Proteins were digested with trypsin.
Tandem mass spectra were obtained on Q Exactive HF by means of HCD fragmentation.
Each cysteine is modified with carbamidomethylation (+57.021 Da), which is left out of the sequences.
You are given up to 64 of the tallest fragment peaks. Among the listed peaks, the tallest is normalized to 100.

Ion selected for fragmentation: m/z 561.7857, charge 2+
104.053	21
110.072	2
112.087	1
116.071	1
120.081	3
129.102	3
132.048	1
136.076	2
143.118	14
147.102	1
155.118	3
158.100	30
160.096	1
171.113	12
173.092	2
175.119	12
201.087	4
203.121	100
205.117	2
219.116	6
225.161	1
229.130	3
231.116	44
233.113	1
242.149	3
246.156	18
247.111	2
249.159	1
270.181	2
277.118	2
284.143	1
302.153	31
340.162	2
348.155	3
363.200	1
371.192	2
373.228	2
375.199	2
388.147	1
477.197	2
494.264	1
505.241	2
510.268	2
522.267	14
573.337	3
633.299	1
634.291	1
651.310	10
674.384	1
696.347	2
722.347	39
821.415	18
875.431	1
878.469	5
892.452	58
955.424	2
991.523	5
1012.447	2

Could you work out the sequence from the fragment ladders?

The uncharged mass of the precursor at m/z 561.7857 (2+) is 1121.557 Da.

y series read C-terminus first; origin at water plus a proton (19.018):
y1 175.119: +156.101 = R
y2 246.156: +71.037 = A
y3 375.199: +129.043 = E
y4 522.267: +147.068 = F
y5 651.310: +129.043 = E
y6 722.347: +71.037 = A
y7 821.415: +99.068 = V
y8 892.452: +71.037 = A
y9 991.523: +99.071 = V
Spacing between the final y ion and MH+: 131.04 = M

The b-ion series, read from the N-terminus, with a start of 1.007 (one proton):
b2 231.116: +230.109 = possibly E + T, or M + V
b3 302.153: +71.037 = A

Matched peptide: MVAVAEFEAR. Calculated mass: 1121.554 Da.

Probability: 0.99
Assigned peaks:
175.12 y(1) +R
246.16 y(2) +A
375.20 y(3) +E
522.27 y(4) +F
651.31 y(5) +E
722.35 y(6) +A
821.42 y(7) +V
892.45 y(8) +A
991.52 y(9) +V
231.12 b(2) +MV
302.15 b(3) +A
229.13 y(2)-NH3
505.24 y(4)-NH3
633.30 y(5)-H2O
875.43 y(8)-NH3
284.14 b(3)-H2O
203.12 a(2)
143.12 internal VA-CO
171.11 internal VA
173.09 internal AE-CO
201.09 internal AE
242.15 internal AVA
270.18 internal VAV
277.12 internal EF
348.16 internal AEF
371.19 internal AVAE
477.20 internal AEFE
104.05 M immonium
112.09 R-NH3 immonium
120.08 F immonium